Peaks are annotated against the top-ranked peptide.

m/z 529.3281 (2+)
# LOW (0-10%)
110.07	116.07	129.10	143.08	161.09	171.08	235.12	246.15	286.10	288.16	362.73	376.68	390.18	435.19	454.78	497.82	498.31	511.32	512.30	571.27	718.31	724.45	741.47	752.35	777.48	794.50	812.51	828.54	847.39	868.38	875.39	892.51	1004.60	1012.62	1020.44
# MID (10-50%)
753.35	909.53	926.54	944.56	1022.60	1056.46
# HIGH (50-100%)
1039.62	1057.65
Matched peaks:
- 246.15: y2
- 828.54: y7
- 741.47: b6
- 812.51: b7
- 724.45: b6-17
- 362.73: b6-17^2+
- 794.50: b7-18
- 909.53: b8-17
- 454.78: b8-18^2+
- 1057.65: precursor
Call: QTKRVKANL
ID confidence: fairly high
Runners-up: -
Chemical formula: C45H84N16O13
Theoretical neutral mass: 1056.6404 Da
Backbone bonds with an ion: 3 of 8
Source protein: Myosin-9 (MYH9, P35579)
Position in protein: 1207-1215
Residues whose order the peaks leave open: Q1-T2, K3-K6, N8-L9

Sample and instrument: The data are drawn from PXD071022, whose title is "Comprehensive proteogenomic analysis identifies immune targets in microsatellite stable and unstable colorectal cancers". The sample comes from Homo sapiens. Sample details: material: primary tumor tissue (colon); clinical group: colorectal adenocarcinoma; extract: HLA class I peptides (W6/32 immunoprecipitation). The samples were not digested with a protease. Measurements were performed with Orbitrap Ascend as the instrument.